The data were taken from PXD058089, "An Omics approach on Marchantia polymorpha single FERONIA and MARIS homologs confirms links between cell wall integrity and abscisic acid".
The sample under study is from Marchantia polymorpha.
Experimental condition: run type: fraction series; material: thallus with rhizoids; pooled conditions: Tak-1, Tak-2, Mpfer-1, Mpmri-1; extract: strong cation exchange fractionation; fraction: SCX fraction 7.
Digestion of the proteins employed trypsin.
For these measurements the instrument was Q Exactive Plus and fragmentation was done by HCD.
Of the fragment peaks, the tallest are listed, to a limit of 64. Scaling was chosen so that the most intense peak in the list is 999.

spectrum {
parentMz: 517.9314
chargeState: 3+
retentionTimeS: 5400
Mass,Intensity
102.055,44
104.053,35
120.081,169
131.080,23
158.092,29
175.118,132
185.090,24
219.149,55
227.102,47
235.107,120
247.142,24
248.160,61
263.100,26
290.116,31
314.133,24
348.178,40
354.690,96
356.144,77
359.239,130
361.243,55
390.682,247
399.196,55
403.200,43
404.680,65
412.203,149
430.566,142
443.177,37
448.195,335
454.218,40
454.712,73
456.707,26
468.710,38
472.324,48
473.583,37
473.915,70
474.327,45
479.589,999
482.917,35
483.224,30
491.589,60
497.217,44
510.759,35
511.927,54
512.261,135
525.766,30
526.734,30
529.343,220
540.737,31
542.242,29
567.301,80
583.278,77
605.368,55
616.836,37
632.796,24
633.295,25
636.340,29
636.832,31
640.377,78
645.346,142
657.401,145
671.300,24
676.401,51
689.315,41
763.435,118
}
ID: DFGVLIPDQGIALR plus a calcium ion in place of two protons (+37.947 Da), site not determined
ID confidence: 0.90
Next best: n/a
Fragment assignments: 175.118 is y1, 359.239 is y3, 472.324 is y4, 529.343 is y5, 657.401 is y6, 454.218 is y8 2+, 510.759 is y9 2+, 567.301 is y10 2+, 616.836 is y11 2+, 645.346 is y12 2+, 430.566 is y12 3+, 479.589 is y13 3+, 263.100 is b2, 158.092 is y1-NH3, 640.377 is y6-NH3, 636.340 is y12-H2O 2+, 636.832 is y12-NH3 2+, 235.107 is a2, 511.927 is p-H2O 3+, 512.261 is p-NH3 3+, 120.081 is immonium F